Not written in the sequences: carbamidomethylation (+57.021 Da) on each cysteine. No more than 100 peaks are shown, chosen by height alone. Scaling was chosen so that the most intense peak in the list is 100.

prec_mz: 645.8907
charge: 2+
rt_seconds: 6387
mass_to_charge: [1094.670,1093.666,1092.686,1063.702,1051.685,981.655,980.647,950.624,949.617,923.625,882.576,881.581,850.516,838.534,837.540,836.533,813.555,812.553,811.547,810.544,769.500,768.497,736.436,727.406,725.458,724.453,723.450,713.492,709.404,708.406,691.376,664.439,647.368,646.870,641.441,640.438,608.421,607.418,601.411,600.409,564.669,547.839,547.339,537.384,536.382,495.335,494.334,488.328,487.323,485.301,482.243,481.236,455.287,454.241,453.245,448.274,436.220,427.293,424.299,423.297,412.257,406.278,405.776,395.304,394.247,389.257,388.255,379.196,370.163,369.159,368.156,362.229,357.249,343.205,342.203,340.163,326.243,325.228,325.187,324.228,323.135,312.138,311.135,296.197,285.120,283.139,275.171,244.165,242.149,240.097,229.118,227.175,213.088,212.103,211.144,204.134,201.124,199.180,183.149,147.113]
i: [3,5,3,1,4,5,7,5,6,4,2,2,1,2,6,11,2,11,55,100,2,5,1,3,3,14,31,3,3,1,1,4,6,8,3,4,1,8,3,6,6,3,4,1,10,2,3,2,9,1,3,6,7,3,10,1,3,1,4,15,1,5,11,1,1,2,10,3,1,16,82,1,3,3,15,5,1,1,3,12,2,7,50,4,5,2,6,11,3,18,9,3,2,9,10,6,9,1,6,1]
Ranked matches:
  [Gln->pyro-Glu]-QQAGLPLIVLAGK	high
Molecular formula: C60H103N15O16; Explained intensity: 69%; Bond coverage: 11 of 12; Organism: Homo sapiens; Order not fixed by the main ion series: Q1-Q2
What each peak is: y1 at 147.11, LP-CO internal at 183.15, LI-CO internal at 199.18, y2 at 204.13, LP internal at 211.14, a2 at 212.10, LI internal at 227.18, b2 at 240.10, AGL internal at 242.15, y3 at 275.17, a3 at 283.14, b3 at 311.14, b3 13C at 312.14, LPL internal at 324.23, LPL internal 13C at 325.23, LIV internal at 326.24, a4 at 340.16, y7++ at 357.25, b4 at 368.16, b4 13C at 369.16, b4 13C2 at 370.16, y4 at 388.26, y4 13C at 389.26, y8++ at 405.78, y8++ 13C at 406.28, PLIV internal at 423.30, PLIV internal 13C at 424.30, a5 at 453.25, b5 at 481.24, b5 13C at 482.24, y5 at 487.32, y5 13C at 488.33, PLIVL internal at 536.38, PLIVL internal 13C at 537.38, y6 at 600.41, y6 13C at 601.41, PLIVLA internal at 607.42, PLIVLA internal 13C at 608.42, b7 at 691.38, y7 at 713.49, y8 at 810.54, y8 13C at 811.55, y8 13C2 at 812.55, y8 13C3 at 813.56, y9 at 923.63, y10 at 980.65, y10 13C at 981.66, y11 at 1051.69

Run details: The sample material stems from Homo sapiens. Sample conditions: strain: NB4; material: cells; medium: RPMI-1640; method: label-free nanoLC-MS/MS, Q Exactive, Top10 HCD. Fragmentation was carried out by HCD.